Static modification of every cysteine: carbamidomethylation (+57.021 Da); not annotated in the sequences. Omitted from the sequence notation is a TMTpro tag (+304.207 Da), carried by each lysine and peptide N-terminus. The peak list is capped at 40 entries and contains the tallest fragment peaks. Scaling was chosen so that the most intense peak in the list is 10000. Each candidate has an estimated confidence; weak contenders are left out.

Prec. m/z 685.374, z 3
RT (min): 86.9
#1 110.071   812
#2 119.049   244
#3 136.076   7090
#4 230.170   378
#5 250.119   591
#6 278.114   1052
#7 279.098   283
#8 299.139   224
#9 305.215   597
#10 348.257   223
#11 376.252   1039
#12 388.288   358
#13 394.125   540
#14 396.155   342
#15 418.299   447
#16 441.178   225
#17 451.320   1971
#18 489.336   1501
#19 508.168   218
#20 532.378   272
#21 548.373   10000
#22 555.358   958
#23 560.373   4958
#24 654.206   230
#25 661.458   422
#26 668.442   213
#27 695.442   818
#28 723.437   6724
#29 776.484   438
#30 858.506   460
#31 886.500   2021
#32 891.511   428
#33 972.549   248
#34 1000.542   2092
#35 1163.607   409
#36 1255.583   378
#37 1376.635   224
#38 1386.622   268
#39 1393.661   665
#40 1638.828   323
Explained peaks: 136.08 -> imm. Y, 250.12 -> int(YN-CO), 278.11 -> int(YN), 279.10 -> int(YD), 305.22 -> cleaved tag, 348.26 -> a1, 376.25 -> b1, 394.13 -> int(YDD), 441.18 -> int(YYN), 451.32 -> y1, 489.34 -> b2, 508.17 -> int(NYDD), 532.38 -> a3, 548.37 -> y2, 560.37 -> b3, 661.46 -> y3, 695.44 -> a4, 723.44 -> b4, 776.48 -> y4, 858.51 -> a5, 886.50 -> b5, 891.51 -> y5, 972.55 -> a6, 1000.54 -> b6, 1163.61 -> b7, 1376.64 -> b9-NH3, 1393.66 -> b9
Best hit: ALAYYNYDDLPK [0.99]
PTMs: only the fixed ones
Molecular formula: C84[13C]14H146N16[15N]4O27
Monoisotopic mass: 2053.1017 Da
Intensity explained: 90%
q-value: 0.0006
Residues whose order the peaks leave open: none

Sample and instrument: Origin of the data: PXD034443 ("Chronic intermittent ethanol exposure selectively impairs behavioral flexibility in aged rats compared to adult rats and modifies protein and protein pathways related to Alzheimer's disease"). The sample was sourced from Rattus norvegicus. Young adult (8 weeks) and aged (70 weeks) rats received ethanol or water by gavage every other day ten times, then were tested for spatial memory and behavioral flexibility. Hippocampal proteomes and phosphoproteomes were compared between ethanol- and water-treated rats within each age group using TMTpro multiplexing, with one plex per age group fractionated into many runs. Sample conditions: material: hippocampus; time: young adult (8 weeks old at start); tmt mix: ethanol gavage and water gavage rats; fraction: 5. Digestion was done with trypsin. Which instrument? Q Exactive HF.